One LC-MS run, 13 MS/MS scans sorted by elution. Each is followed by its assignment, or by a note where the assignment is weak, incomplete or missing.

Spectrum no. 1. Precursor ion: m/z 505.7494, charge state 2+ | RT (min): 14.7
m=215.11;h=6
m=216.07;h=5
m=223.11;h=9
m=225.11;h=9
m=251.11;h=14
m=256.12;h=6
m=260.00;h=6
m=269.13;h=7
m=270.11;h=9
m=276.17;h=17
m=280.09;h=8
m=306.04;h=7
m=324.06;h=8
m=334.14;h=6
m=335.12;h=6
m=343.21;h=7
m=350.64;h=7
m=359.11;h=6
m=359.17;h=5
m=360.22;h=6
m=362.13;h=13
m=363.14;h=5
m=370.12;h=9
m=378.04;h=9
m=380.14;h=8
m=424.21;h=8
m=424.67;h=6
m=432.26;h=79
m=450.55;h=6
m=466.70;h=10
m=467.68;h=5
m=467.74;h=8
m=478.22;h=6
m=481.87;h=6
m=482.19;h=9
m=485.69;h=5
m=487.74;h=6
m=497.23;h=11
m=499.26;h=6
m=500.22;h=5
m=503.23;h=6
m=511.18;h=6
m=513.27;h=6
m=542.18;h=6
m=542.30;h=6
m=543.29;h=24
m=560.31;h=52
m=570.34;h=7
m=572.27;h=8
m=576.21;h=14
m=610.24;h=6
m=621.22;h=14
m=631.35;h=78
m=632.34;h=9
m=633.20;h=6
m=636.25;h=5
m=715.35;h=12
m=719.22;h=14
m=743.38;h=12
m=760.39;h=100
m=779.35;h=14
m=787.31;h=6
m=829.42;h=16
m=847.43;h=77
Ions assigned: 276.17 (y2) | 432.26 (y4) | 560.31 (y5) | 631.35 (y6) | 760.39 (y7) | 847.43 (y8) | 424.21 (y8 2+) | 251.11 (b2) | 380.14 (b3) | 636.25 (b6) | 542.30 (y5-H2O) | 543.29 (y5-NH3) | 743.38 (y7-NH3) | 829.42 (y8-H2O) | 362.13 (b3-H2O) | 223.11 (a2) | 497.23 (precursor-NH3 2+)
Best candidate: YSEAQGVTR
Est. probability: 99%
Mass error: +1.4 ppm
Cleavages seen: 7 of 8
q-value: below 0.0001
Protein's organism: Caulobacter vibrioides

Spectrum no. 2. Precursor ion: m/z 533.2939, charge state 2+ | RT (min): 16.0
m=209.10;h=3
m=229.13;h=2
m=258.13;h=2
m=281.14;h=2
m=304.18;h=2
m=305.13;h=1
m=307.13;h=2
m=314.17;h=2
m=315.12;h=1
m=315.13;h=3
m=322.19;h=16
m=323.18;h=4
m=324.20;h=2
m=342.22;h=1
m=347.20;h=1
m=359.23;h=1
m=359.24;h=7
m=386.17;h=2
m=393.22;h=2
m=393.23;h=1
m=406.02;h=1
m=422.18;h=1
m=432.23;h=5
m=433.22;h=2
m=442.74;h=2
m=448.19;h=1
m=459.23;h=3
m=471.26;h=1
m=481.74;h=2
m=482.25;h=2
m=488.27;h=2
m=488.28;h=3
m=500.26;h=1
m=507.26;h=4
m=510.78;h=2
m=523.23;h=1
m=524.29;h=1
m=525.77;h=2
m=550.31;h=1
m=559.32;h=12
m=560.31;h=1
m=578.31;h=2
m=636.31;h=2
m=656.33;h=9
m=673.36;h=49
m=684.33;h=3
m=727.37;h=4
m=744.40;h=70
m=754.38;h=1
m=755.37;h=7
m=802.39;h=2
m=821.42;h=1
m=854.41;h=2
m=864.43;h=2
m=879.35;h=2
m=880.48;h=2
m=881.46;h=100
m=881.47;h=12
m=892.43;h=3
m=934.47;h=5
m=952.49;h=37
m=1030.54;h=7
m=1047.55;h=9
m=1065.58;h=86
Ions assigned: 359.24 (y3) | 488.28 (y4) | 559.32 (y5) | 673.36 (y6) | 744.40 (y7) | 881.46 (y8) | 952.49 (y9) | 322.19 (b3) | 507.26 (b5) | 578.31 (b6) | 229.13 (y2-NH3) | 342.22 (y3-NH3) | 471.26 (y4-NH3) | 656.33 (y6-NH3) | 727.37 (y7-NH3) | 864.43 (y8-NH3) | 432.23 (y8-H2O 2+) | 304.18 (b3-H2O) | 550.31 (a6) | 524.29 (precursor-H2O 2+) | 1065.58 (precursor) | 209.10 (internal AH) | 315.13 (internal NAE) | 386.17 (internal ANAE)
Best candidate: LAHANAEIAR
Est. probability: 99%
Mass error: +0.5 ppm
Cleavages seen: 7 of 9
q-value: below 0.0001
Protein's organism: Caulobacter vibrioides

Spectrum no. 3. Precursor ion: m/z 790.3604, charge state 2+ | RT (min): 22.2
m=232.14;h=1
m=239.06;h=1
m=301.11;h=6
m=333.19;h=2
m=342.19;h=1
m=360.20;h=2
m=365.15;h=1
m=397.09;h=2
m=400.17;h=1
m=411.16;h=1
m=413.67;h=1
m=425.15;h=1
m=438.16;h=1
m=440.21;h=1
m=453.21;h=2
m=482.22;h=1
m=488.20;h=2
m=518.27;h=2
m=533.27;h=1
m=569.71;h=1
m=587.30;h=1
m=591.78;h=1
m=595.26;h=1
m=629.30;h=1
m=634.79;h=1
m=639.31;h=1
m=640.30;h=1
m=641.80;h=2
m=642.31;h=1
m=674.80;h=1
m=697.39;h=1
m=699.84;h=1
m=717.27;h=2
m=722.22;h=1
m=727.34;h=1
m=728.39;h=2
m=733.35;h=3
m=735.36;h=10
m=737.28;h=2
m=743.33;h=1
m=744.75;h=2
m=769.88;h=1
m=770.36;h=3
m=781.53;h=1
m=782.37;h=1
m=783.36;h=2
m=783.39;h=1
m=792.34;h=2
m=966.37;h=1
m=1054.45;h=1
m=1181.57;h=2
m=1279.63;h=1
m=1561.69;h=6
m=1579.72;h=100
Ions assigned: 232.14 (y2) | 360.20 (y3) | 735.36 (y6) | 533.27 (y9 2+) | 1279.63 (y11) | 640.30 (y11 2+) | 733.35 (y13 2+) | 301.11 (b3) | 717.27 (b7) | 674.80 (b12 2+) | 342.19 (y3-H2O) | 1579.72 (precursor)
Best candidate: NGEVDSDKPFMQGR
Est. probability: 90%
Mass error: -2.2 ppm
Cleavages seen: 7 of 13
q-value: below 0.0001
Protein's organism: Caulobacter vibrioides

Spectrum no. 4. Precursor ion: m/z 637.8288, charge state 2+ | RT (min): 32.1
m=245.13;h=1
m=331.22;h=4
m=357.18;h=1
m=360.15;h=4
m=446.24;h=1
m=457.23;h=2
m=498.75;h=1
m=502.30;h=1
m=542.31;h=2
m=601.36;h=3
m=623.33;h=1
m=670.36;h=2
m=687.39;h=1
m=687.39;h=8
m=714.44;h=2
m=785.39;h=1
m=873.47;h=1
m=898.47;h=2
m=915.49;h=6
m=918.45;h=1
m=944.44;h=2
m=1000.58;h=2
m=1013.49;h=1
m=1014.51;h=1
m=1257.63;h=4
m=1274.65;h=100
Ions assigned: 331.22 (y2) | 446.24 (y3) | 687.39 (y5) | 915.49 (y7) | 360.15 (b3) | 944.44 (b8) | 670.36 (y5-NH3) | 785.39 (y6-NH3) | 898.47 (y7-NH3) | 1013.49 (y8-NH3) | 1274.65 (precursor) | 457.23 (internal IDLD)
Best candidate: MIDLDQIDRR
Est. probability: 90%
Mass error: -1.4 ppm
Cleavages seen: 4 of 9
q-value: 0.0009
Protein's organism: Caulobacter vibrioides

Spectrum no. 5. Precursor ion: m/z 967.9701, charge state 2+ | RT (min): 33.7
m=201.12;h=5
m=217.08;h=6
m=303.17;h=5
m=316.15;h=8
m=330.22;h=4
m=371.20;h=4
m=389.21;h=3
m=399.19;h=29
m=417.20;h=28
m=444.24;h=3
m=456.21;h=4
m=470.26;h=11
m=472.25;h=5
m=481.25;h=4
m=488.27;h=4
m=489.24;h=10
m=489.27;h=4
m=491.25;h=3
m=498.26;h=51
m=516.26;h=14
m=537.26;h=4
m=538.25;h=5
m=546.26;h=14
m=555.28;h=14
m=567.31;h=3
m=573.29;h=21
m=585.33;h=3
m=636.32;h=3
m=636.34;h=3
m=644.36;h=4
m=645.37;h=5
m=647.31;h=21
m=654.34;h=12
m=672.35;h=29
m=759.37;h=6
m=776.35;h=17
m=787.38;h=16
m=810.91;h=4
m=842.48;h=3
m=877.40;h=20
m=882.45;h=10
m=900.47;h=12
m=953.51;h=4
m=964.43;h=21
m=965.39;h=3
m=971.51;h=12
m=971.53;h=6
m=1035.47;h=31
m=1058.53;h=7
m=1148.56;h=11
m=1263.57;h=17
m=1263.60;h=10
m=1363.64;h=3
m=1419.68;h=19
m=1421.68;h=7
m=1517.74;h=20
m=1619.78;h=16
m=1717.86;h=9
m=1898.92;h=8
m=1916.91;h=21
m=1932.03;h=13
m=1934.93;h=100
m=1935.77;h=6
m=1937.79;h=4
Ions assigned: 489.24 (y4) | 546.26 (y5) | 647.31 (y6) | 776.35 (y7) | 877.40 (y8) | 964.43 (y9) | 1035.47 (y10) | 1148.56 (y11) | 1263.57 (y12) | 1419.68 (y14) | 1619.78 (y16) | 217.08 (b2) | 316.15 (b3) | 417.20 (b4) | 516.26 (b5) | 573.29 (b6) | 672.35 (b7) | 787.38 (b8) | 900.47 (b9) | 971.51 (b10) | 1058.53 (b11) | 399.19 (b4-H2O) | 498.26 (b5-H2O) | 555.28 (b6-H2O) | 654.34 (b7-H2O) | 882.45 (b9-H2O) | 953.51 (b10-H2O) | 389.21 (a4) | 488.27 (a5) | 644.36 (a7) | 1934.93 (precursor) | 201.12 (internal VT)
Best candidate: SEVTVGVDLASTETGDAQR
Est. probability: 99%
Mass error: +1.4 ppm
Cleavages seen: 14 of 18
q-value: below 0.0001
Protein's organism: Caulobacter vibrioides

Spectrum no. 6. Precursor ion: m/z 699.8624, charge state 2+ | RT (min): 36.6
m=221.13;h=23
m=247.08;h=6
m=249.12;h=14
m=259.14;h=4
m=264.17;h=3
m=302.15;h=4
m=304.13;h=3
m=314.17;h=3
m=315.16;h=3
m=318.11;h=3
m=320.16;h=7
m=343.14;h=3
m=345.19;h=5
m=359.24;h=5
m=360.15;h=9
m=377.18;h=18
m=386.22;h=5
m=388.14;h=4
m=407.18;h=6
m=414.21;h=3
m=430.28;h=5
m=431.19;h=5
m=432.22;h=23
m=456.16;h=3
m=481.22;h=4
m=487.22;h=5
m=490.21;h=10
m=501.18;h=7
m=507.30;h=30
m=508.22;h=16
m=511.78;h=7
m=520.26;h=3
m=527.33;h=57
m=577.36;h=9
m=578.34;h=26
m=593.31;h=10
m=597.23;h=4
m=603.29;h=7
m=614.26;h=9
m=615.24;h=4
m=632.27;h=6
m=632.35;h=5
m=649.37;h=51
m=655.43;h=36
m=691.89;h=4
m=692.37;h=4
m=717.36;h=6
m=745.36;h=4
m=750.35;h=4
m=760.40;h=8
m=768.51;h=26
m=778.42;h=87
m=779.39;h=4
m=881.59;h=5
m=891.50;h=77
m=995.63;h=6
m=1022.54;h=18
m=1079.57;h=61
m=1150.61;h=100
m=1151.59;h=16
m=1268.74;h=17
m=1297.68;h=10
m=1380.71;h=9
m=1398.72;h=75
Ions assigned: 507.30 (y4) | 578.34 (y5) | 649.37 (y6) | 778.42 (y7) | 891.50 (y8) | 1022.54 (y9) | 511.78 (y9 2+) | 1079.57 (y10) | 1150.61 (y11) | 1297.68 (y12) | 249.12 (b2) | 320.16 (b3) | 377.18 (b4) | 508.22 (b5) | 750.35 (b7) | 632.35 (y6-NH3) | 760.40 (y7-H2O) | 302.15 (b3-H2O) | 490.21 (b5-H2O) | 603.29 (b6-H2O) | 221.13 (a2) | 1398.72 (precursor) | 314.17 (internal IEA) | 407.18 (internal FAGM) | 431.19 (internal GMIE)
Best candidate: TFAGMIEAAGFKR
Est. probability: 99%
Mass error: -1.6 ppm
Cleavages seen: 9 of 12
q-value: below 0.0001
Protein's organism: Caulobacter vibrioides

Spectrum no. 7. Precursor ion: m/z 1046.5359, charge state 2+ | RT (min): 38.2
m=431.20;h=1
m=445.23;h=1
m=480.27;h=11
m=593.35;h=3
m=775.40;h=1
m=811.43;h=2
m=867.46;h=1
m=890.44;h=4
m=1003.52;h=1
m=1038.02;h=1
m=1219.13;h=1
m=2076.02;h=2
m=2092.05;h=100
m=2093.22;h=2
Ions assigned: 480.27 (y4) | 593.35 (y5) | 890.44 (y7) | 1003.52 (y8) | 1038.02 (precursor-NH3 2+) | 2092.05 (precursor)
Best candidate: LMDLAAGNGVFLHC[+57.0215]LPAHR
Est. probability: 60%

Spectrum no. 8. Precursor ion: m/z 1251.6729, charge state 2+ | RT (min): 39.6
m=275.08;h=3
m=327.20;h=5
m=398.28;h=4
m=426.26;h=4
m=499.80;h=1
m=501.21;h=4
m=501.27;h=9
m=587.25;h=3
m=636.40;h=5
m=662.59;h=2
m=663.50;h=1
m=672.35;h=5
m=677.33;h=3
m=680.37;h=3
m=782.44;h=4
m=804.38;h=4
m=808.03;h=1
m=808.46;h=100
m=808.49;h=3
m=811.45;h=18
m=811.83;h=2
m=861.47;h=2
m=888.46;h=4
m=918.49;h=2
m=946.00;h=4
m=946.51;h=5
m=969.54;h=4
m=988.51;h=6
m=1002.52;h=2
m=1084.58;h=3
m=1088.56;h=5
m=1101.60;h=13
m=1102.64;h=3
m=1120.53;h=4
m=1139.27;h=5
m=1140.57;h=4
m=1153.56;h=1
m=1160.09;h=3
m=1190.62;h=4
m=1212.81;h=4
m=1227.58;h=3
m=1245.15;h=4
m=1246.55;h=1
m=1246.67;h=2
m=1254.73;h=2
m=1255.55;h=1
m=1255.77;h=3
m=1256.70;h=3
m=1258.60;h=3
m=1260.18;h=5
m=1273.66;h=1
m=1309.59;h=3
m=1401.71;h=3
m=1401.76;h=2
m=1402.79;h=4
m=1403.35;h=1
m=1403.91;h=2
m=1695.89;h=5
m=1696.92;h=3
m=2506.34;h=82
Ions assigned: 501.27 (y5) | 808.46 (y8) | 1401.76 (y14) | 946.00 (y19 2+) | 1088.56 (y22 2+) | 327.20 (b4) | 426.26 (b5) | 988.51 (b11) | 1101.60 (b12) | 398.28 (a5) | 946.51 (y19 2+ M+1)
Best candidate: AIAAVADTFGALPARPGDPPLPGAEK
Est. probability: 90%
Mass error: +1.4 ppm
Cleavages seen: 7 of 25
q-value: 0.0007
Protein's organism: Caulobacter vibrioides

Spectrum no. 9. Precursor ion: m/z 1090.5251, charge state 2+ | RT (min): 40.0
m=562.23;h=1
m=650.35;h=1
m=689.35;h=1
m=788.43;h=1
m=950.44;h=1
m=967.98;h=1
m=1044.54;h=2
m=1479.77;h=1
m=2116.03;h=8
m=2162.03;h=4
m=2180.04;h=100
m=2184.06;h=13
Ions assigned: 788.43 (y7) | 1044.54 (y9) | 562.23 (b5) | 950.44 (b9) | 967.98 (b17 2+)
Best candidate: M[+15.9949]VDAEFAGIWQQVEADKAR
Est. probability: 90%
Mass error: -0.5 ppm
Cleavages seen: 5 of 18
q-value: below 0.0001
Protein's organism: Caulobacter vibrioides

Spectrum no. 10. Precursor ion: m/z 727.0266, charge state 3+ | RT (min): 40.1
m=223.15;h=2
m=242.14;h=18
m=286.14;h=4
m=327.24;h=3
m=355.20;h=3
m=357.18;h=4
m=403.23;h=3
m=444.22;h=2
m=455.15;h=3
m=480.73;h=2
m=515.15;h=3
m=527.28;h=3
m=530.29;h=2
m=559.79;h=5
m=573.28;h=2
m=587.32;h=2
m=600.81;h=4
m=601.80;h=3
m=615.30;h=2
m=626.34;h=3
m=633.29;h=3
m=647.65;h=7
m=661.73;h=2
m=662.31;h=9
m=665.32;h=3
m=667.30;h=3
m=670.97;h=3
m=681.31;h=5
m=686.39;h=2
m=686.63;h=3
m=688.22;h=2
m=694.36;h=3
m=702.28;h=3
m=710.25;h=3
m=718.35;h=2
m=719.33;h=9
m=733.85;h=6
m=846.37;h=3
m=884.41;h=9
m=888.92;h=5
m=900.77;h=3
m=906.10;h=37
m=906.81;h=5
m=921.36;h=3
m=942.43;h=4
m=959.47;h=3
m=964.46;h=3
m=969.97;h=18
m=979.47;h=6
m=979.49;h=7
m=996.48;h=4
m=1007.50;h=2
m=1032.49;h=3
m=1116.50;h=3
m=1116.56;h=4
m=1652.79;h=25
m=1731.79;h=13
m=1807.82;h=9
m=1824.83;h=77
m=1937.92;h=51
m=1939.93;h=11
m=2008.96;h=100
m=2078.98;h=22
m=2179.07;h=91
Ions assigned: 403.23 (y3) | 662.31 (y6) | 719.33 (y7) | 979.49 (y9) | 1116.56 (y10) | 733.85 (y13 2+) | 1652.79 (y14) | 884.41 (y15 2+) | 1824.83 (y16) | 1937.92 (y17) | 2008.96 (y18) | 527.28 (b6) | 600.81 (b11 2+) | 888.92 (b17 2+) | 1807.82 (y16-NH3) | 996.48 (y18-NH3 2+) | 2179.07 (precursor) | 286.14 (internal LGD) | 357.18 (internal ALGD)
Best candidate: VAALGDWVNHHLFGSGDLDR
Est. probability: 99%
Mass error: -1.2 ppm
Cleavages seen: 11 of 19
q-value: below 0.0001
Protein's organism: Caulobacter vibrioides

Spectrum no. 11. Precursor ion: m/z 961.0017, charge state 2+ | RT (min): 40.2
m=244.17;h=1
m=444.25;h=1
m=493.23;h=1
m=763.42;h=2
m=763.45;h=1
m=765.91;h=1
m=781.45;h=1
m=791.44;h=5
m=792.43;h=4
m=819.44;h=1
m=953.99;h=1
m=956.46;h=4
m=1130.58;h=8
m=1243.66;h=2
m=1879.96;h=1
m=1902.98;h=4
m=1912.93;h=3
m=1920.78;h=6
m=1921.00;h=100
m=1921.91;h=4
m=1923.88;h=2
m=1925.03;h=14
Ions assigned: 1130.58 (y9) | 1243.66 (y10) | 493.23 (b4) | 791.44 (b7) | 1921.00 (precursor)
Best candidate: YIDTGKLPC[+57.0215]ALTQVWR
Est. probability: 60%

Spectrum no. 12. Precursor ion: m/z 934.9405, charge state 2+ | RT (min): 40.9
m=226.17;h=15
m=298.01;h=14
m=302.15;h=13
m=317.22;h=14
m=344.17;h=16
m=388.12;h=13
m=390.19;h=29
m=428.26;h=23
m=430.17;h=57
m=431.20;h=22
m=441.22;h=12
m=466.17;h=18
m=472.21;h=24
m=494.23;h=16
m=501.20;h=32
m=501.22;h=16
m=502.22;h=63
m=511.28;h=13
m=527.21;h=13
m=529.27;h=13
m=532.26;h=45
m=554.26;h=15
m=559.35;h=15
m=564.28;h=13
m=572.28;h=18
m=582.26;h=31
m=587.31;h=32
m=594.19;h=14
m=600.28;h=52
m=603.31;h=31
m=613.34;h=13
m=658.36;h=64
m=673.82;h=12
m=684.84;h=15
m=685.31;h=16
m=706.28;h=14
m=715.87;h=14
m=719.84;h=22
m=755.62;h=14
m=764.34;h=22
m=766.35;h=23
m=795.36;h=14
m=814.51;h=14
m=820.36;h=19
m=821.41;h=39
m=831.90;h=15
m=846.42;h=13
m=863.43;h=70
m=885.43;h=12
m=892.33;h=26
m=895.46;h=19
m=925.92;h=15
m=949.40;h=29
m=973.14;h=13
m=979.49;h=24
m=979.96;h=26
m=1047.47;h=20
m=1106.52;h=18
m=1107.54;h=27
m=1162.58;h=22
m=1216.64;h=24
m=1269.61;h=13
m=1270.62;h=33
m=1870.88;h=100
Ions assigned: 587.31 (y5) | 658.36 (y6) | 821.41 (y7) | 1269.61 (y11) | 684.84 (y12 2+) | 430.17 (b3) | 501.20 (b4) | 600.28 (b5) | 820.36 (b7) | 949.40 (b8) | 582.26 (b5-H2O)
Best candidate: DQWAVYGEVYAPLSDR
Est. probability: 99%
Mass error: -4.1 ppm
Cleavages seen: 8 of 15
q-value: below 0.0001
Protein's organism: Caulobacter vibrioides

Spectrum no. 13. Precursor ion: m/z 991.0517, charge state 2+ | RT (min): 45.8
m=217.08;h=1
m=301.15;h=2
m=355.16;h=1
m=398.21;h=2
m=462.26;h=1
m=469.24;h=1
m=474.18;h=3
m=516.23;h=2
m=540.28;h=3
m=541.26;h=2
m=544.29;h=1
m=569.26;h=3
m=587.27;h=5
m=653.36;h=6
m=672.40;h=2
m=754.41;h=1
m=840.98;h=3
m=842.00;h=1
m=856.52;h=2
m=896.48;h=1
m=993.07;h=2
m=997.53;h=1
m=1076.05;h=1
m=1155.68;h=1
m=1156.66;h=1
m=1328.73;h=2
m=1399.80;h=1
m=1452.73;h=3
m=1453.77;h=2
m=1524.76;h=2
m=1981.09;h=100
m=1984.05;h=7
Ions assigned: 672.40 (y6) | 856.52 (y8) | 1328.73 (y12) | 840.98 (y16 2+) | 301.15 (b3) | 398.21 (b4) | 469.24 (b5) | 540.28 (b6) | 653.36 (b7) | 754.41 (b8) | 1981.09 (precursor)
Best candidate: GKDPAAITLEEALALIAER
Est. probability: 90%
Mass error: -0.2 ppm
Cleavages seen: 8 of 18
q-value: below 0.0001
Protein's organism: Caulobacter vibrioides

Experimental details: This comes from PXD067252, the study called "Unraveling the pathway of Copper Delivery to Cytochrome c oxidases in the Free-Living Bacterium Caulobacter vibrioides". Material from Caulobacter vibrioides NA1000 was analysed. Sample conditions: strain: NA1000; material: whole cells. Digestion enzyme: trypsin. These spectra were measured on timsTOF Pro.